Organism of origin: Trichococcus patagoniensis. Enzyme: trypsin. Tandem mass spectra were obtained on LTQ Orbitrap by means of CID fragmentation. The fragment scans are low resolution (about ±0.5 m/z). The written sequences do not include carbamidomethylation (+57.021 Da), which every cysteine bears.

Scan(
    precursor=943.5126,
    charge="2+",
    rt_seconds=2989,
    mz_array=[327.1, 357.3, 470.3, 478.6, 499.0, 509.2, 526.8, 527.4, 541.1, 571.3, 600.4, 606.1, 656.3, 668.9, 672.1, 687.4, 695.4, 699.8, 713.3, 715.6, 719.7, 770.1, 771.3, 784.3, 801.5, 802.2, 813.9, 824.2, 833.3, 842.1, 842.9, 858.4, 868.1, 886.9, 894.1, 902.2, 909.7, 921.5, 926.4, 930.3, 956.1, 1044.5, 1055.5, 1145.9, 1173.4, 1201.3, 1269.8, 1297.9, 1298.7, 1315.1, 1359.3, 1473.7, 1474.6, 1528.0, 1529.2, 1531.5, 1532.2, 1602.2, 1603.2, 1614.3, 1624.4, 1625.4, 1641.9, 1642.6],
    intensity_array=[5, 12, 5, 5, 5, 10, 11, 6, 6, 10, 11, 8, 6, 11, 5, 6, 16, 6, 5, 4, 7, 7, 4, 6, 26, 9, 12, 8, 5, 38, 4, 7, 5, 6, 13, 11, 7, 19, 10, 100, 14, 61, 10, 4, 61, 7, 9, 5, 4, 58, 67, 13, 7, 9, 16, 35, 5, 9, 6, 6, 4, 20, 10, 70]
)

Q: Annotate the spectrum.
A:
y_4 470.3
y_5 571.3
y_7 833.3
y_8 930.3
y_9 1044.5
y_10 1173.4
y_11 1359.3
y_13 1531.5
y_14²⁺ 801.5
y_15²⁺ 858.4
y_16²⁺ 886.9
b_7 713.3
b_8 842.1
b_9 956.1
b_15 1642.6
b_6-H2O 509.2
b_7-H2O 695.4
b_8-H2O 824.2
b_15-H2O 1624.4
a_4 327.1
a_6 499.0
b_8 M+1 842.9

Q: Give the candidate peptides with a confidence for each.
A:
1. LGIAGDWENPYVTLLPK (confidence 99%)

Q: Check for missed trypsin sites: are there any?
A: Count: 0.

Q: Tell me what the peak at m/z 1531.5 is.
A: At m/z 1531.5 the ion is y_13, which denotes the last 13 residues (GDWENPYVTLLPK), charge 1+.